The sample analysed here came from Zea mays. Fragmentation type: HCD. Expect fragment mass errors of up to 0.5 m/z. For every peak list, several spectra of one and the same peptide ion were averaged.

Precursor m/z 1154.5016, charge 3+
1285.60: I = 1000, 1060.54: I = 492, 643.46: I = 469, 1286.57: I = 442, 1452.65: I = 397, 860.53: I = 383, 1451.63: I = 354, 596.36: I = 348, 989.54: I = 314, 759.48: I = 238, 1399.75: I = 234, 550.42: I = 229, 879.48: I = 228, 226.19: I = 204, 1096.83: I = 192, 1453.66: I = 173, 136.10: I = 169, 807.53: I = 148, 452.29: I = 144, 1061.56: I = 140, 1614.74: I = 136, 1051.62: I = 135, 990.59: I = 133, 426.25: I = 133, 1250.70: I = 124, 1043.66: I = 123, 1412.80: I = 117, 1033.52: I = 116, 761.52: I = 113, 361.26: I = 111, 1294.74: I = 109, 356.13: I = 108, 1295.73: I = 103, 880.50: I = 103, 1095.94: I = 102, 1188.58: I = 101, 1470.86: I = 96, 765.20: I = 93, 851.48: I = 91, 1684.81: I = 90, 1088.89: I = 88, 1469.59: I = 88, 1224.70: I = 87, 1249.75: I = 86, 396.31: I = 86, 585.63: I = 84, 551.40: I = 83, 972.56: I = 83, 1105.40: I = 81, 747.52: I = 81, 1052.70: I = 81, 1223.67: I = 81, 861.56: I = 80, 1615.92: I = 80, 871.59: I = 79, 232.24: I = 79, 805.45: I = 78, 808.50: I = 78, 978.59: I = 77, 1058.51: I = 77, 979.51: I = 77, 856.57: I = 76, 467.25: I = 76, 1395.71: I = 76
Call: SGYGGQTRPEESYGSAGYGSANPQAETYGSGYGR (confidence 99%)
Modified residues: none
Formula: C146H209N43O56
Theoretical neutral mass: 3460.4828 Da
Order not fixed by the main ion series: S1-Q6, T7-R8, P9-E10, E11-S12, S15-G17, G19-S20, G29-S30, G31-Y32, G33-R34
Annotation: 136.10 -> immonium Y, 232.24 -> y2, 452.29 -> y4, 550.42 -> b6, 551.40 -> b6 13C, 596.36 -> y6, 643.46 -> y12++, 759.48 -> y7, 805.45 -> b16-H2O++, 807.53 -> b8, 808.50 -> b8 13C, 860.53 -> y8, 861.56 -> y8 13C, 972.56 -> y9-NH3, 989.54 -> y9, 990.59 -> y9 13C, 1033.52 -> b10, 1060.54 -> y10, 1061.56 -> y10 13C, 1088.89 -> b22++, 1188.58 -> y11, 1249.75 -> b12, 1285.60 -> y12, 1286.57 -> y12 13C, 1395.71 -> b13-NH3, 1399.75 -> y13, 1412.80 -> b13, 1451.63 -> b14-H2O, 1452.65 -> b14-NH3, 1453.66 -> b14-NH3 13C, 1469.59 -> b14, 1470.86 -> y14, 1614.74 -> y16, 1684.81 -> b17